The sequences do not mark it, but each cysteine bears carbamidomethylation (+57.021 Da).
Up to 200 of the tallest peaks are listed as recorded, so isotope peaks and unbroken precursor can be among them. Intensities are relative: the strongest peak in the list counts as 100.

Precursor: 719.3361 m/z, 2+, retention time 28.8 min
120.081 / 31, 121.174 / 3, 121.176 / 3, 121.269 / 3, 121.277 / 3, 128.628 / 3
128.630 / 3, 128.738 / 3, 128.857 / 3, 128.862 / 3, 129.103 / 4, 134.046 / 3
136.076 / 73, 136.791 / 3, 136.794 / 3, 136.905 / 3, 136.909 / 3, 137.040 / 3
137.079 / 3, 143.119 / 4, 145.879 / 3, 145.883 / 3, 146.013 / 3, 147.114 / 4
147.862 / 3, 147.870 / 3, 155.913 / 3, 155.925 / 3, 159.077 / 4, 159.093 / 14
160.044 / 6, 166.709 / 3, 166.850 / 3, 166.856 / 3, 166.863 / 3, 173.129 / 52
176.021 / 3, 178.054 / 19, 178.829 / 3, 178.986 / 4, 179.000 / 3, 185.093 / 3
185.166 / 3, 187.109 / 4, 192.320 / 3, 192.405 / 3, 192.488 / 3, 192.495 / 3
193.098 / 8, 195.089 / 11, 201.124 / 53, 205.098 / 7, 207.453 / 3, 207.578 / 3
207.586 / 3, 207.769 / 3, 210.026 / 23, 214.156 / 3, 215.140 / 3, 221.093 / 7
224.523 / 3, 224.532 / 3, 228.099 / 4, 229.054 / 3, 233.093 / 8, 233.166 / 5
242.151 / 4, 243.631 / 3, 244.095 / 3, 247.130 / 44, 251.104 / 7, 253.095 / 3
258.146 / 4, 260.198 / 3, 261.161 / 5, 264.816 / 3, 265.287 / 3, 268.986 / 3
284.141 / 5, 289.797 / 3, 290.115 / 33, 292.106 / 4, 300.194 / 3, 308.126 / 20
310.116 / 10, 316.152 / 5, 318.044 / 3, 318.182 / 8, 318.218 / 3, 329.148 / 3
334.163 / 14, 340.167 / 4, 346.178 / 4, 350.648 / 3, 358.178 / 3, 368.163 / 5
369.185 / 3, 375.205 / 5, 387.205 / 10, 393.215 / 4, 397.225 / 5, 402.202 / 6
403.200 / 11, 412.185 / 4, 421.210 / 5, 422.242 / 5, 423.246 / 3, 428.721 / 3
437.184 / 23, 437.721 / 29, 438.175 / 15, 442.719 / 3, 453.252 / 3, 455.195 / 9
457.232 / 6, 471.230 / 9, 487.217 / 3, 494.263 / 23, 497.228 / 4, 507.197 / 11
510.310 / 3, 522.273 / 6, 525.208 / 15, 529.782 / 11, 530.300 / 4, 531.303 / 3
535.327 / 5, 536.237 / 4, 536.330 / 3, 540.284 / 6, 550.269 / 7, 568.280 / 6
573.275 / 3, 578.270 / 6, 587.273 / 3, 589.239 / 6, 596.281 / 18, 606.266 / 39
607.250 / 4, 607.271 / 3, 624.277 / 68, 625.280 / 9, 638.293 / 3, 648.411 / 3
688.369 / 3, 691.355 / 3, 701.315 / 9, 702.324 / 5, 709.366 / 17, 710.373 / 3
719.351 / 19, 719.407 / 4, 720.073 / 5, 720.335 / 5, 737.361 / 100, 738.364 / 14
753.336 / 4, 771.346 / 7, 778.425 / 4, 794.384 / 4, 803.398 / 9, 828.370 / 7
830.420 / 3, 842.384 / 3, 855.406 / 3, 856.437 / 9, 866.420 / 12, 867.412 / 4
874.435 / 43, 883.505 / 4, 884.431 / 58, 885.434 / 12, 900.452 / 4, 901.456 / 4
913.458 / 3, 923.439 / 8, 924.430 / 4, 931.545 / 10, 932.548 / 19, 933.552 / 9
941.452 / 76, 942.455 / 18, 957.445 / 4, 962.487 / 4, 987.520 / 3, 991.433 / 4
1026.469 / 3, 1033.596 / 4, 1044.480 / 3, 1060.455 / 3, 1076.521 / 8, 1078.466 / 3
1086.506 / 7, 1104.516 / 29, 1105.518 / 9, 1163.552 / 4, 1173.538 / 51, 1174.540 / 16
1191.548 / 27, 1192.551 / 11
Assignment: GHDQSVIFGYSLD
Certainty: very strong
Competing matches: none close
Modifications: none
Formula: C64H92N16O22
Calculated mass: 1436.6572 Da
Error: +0.3 ppm
Observed mass: 1436.658 Da
Cleavage: one end was not made by the enzyme
Residues whose order the peaks leave open: G1-H2
Fragment assignments: immonium F (120.081) | y1 (134.046) | immonium Y (136.076) | int SL-CO (173.129) | int SV (187.109) | int GY-CO (193.098) | b2 (195.089) | int SL (201.124) | int FG (205.098) | int GY (221.093) | int YS-H2O (233.093) | int IF-CO (233.166) | int DQ (244.095) | y2 (247.130) | int YS (251.104) | int HD (253.095) | int IF (261.161) | int GYS-H2O (290.115) | b3-H2O (292.106) | int SVI (300.194) | int GYS (308.126) | b3 (310.116) | y3-H2O (316.152) | int IFG (318.182) | y3 (334.163) | int FGY (368.163) | b7++ (369.185) | int GYSL (421.210) | b4 (438.175) | b8++ (442.719) | int FGYS (455.195) | b9++ (471.230) | y4 (497.228) | b5-H2O (507.197) | b5 (525.208) | y5-H2O (536.237) | b11-H2O++ (587.273) | b11++ (596.281) | b6-H2O (606.266) | b6-NH3 (607.250) | b6-H2O 13C (607.271) | b6 (624.277) | b6 13C (625.280) | y6 (701.315) | y6 13C (702.324) | a7 (709.366) | a7 13C (710.373) | b7 (737.361) | b7 13C (738.364) | a8 (856.437) | b8-H2O (866.420) | b8-NH3 (867.412) | b8 (884.431) | b8 13C (885.434) | a9 (913.458) | b9-H2O (923.439) | b9-NH3 (924.430) | b9 (941.452) | b9 13C (942.455) | a10 (1076.521) | b10-H2O (1086.506) | b10 (1104.516) | b10 13C (1105.518) | a11 (1163.552) | b11-H2O (1173.538) | b11-H2O 13C (1174.540) | b11 (1191.548) | b11 13C (1192.551)

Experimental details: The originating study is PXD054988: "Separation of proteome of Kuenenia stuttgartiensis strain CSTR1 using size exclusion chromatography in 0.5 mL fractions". Sample species: Candidatus Kuenenia stuttgartensis. Sample details: run type: fraction series; strain: CSTR1; material: cell extract; extract: size exclusion fraction F3 (0.5 mL); fraction: F3. Enzyme: trypsin. Note that the data were acquired on Orbitrap Fusion with HCD fragmentation.